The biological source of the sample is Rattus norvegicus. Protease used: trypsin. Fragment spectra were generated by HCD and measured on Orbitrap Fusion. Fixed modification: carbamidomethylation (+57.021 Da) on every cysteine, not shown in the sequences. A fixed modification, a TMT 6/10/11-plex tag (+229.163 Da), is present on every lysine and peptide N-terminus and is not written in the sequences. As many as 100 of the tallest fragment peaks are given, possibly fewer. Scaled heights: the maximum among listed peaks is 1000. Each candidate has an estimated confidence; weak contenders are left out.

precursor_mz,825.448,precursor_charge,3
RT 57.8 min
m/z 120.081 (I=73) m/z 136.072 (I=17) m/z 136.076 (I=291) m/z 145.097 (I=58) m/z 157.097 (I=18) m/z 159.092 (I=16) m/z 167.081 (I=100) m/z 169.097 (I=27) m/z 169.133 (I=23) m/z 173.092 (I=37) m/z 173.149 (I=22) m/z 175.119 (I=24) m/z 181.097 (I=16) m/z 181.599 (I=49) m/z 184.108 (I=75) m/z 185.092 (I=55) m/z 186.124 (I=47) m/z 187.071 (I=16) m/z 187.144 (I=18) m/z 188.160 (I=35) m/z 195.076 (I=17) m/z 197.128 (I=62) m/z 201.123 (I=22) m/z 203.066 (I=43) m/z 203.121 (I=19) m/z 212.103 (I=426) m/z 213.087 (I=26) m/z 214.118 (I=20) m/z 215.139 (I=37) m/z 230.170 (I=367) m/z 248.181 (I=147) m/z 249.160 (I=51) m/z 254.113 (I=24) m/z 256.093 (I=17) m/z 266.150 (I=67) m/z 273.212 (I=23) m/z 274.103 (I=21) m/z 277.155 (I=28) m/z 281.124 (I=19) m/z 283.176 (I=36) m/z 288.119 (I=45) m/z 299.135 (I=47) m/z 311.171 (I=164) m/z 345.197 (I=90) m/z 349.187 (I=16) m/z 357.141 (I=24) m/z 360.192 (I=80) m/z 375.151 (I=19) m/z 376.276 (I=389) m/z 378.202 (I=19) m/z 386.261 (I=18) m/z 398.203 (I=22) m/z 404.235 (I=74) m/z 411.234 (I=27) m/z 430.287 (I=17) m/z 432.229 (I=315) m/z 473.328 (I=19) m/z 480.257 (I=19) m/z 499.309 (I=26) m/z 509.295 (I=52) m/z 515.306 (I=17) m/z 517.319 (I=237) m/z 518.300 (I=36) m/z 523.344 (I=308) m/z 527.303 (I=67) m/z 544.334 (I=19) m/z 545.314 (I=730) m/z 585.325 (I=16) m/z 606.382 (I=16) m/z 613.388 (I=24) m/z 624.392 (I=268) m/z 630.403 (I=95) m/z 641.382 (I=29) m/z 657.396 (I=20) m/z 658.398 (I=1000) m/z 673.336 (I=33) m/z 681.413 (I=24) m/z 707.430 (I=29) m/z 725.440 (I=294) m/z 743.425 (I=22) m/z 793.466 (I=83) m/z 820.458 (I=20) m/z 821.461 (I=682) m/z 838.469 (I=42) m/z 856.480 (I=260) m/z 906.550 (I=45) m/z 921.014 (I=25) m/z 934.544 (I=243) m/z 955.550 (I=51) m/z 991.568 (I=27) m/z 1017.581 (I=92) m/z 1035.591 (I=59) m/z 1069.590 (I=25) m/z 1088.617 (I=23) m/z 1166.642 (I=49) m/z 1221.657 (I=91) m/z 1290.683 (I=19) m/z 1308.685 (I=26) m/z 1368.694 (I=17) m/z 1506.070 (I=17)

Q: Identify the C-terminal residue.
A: It is lysine (K).

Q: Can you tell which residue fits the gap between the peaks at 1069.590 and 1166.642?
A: Subtraction gives 97.052, which matches the residue mass of proline (P) (97.053).

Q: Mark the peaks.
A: y1 +K at 376.276, y2 +F at 523.344, y3 +T at 624.392, y4 +T at 725.440, y5 +M at 856.480, y6 +V at 955.550, y7 +N at 1069.590, y8 +P at 1166.642, y10 +DS at 1368.694, b1 +D at 345.197, b2 +S at 432.229, b3 +I at 545.314, b4 +I at 658.398, b5 +Y at 821.461, b6 +L at 934.544, b7 +T at 1035.591, b9 +AD at 1221.657, b10 +S at 1308.685, y3-H2O at 606.382, y4-H2O at 707.430, y5-H2O at 838.469, b3-H2O at 527.303, b7-H2O at 1017.581, b8-H2O at 1088.617, b10-H2O at 1290.683, a2 at 404.235, a3 at 517.319, a4 at 630.403, a5 at 793.466, a6 at 906.550, internal-TA-CO at 145.097, internal-SP-CO at 157.097, internal-SP-H2O at 167.081, internal-TA at 173.092, internal-PN-CO at 184.108, internal-SP at 185.092, internal-NV-CO at 186.124, internal-AD at 187.071, internal-LT-CO at 187.144, internal-LT-H2O at 197.128, internal-SI at 201.123, internal-DS at 203.066, internal-PN at 212.103, internal-NV at 214.118, internal-LT at 215.139, internal-IY-CO at 249.160, internal-ADS-H2O at 256.093, internal-ADS at 274.103, internal-IY at 277.155, internal-SPN-H2O at 281.124, internal-TAD at 288.119, internal-SPN at 299.135, internal-PNV at 311.171, internal-YLT-H2O at 360.192, internal-TADS at 375.151, internal-YLT at 378.202, internal-SPNV at 398.203, imm F at 120.081, imm Y at 136.076, intact tag at 230.170

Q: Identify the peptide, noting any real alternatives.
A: DSIIYLTADSPNVMTTFK (secure, 99%)

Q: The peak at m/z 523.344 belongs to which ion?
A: The ion y2 accounts for m/z 523.344: the last 2 residues (FK), charge 1+.

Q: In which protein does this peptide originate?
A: tRNA methyltransferase 10 homolog C (Trmt10c, Q5U2R4), residues 280 to 297.